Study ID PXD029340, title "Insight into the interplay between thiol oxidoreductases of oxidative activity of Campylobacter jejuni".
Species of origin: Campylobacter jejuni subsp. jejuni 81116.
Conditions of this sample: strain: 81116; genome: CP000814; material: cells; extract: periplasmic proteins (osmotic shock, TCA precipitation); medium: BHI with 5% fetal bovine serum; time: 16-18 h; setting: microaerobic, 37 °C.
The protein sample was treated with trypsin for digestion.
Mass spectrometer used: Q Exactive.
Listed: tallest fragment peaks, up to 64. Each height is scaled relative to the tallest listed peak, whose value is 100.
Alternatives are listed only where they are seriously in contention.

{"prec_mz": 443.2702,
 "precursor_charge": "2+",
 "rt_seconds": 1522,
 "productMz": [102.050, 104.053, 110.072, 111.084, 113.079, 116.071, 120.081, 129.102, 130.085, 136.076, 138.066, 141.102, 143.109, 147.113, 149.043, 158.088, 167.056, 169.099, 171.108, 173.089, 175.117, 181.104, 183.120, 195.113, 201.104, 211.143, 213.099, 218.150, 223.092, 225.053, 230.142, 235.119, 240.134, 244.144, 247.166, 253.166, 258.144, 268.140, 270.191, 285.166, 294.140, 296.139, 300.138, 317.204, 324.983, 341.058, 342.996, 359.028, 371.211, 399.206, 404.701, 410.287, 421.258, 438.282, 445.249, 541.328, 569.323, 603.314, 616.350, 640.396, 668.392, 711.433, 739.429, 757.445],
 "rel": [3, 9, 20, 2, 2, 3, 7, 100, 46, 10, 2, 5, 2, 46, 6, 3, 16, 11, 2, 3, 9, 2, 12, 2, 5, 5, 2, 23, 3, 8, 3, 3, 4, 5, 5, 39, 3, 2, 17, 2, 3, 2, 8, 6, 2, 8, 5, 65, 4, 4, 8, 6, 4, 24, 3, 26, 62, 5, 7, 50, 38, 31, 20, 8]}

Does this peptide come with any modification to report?
No modifications to list.

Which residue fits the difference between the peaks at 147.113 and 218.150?
Peak-to-peak difference 71.037; matches alanine (A), residue mass 71.037.

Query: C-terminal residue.
Lysine, K.

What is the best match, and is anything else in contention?
IRPAMVAK - 95%

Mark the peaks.
104.05 imm M | 129.10 y1-18 | 130.09 y1-17 | 147.11 y1 | 218.15 y2 | 253.17 b2-17 | 270.19 b2 | 285.17 b5^2 | 300.14 int(PAM) | 399.21 int(PAMV) | 410.29 a4 | 421.26 b4-17 | 438.28 b4 | 541.33 a5 | 569.32 b5 | 616.35 y6 | 640.40 a6 | 668.39 b6 | 711.43 a7 | 739.43 b7

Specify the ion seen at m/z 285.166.
m/z 285.166 is labelled b5^2, which refers to the first 5 residues (IRPAM), charge 2+.

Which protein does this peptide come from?
succinate dehydrogenase (CHQ01_02835, A0A5T2BPV7), residues 116 to 123; it is shared, with other genes numbering 23.